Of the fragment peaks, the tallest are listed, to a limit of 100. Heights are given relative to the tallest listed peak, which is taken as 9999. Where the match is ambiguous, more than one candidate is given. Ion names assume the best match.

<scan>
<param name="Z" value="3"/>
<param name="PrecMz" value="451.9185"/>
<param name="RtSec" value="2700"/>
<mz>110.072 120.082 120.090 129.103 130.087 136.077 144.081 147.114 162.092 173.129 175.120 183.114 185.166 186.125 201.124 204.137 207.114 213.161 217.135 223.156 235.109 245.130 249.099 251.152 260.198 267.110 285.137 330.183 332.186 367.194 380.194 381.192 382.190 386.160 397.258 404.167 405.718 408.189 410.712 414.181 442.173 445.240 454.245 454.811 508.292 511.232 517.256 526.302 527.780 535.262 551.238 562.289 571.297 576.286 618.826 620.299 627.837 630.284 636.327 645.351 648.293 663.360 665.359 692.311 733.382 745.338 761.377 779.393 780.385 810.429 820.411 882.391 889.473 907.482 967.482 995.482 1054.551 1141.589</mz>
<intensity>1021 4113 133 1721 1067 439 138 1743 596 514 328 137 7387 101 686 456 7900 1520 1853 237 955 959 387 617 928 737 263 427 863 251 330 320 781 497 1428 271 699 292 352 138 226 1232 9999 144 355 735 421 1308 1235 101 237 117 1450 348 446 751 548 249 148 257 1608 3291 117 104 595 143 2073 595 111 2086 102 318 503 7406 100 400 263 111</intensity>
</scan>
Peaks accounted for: imm H at 110.07; imm F at 120.08; y(1)-H2O at 129.10; y(1)-NH3 at 130.09; y(1) at 147.11; int LS-CO at 173.13; int LS-H2O at 183.11; a(2) at 185.17; int LS at 201.12; int SF-CO at 207.11; b(2) at 213.16; int FP-CO at 217.14; int HL-CO at 223.16; int SF at 235.11; int FP at 245.13; int HE-H2O at 249.10; int HL at 251.15; y(2) at 260.20; int HE at 267.11; int FH at 285.14; y(5)++ at 332.19; int EHL at 380.19; int PFH at 382.19; int HEH-H2O at 386.16; y(3) at 397.26; int HEH at 404.17; y(6)++ at 405.72; int FHE at 414.18; y(7)-H2O++ at 445.24; y(7)++ at 454.25; y(4)-H2O at 508.29; int PFHE at 511.23; int HEHL at 517.26; y(4) at 526.30; y(8)++ at 527.78; int FHEH at 551.24; y(9)-H2O++ at 562.29; y(9)++ at 571.30; y(10)-H2O++ at 618.83; y(10)++ at 627.84; y(5)-H2O at 645.35; int PFHEH at 648.29; y(5) at 663.36; int PFHEHL at 761.38; y(6) at 810.43; y(7)-H2O at 889.47; y(7) at 907.48; y(8) at 1054.55; y(9) at 1141.59
Likeliest peptide: VLSFPFHEHLK (confident, 99%)
Modified residues: none; Molecular formula: C66H96N16O15; Explained intensity: 90%; Bonds covered: 10 of 10; Taxon: Homo sapiens; Neutral mass: 1352.734 Da; Residues whose order the peaks leave open: none

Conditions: Taxon: Homo sapiens. Fragmentation method: HCD.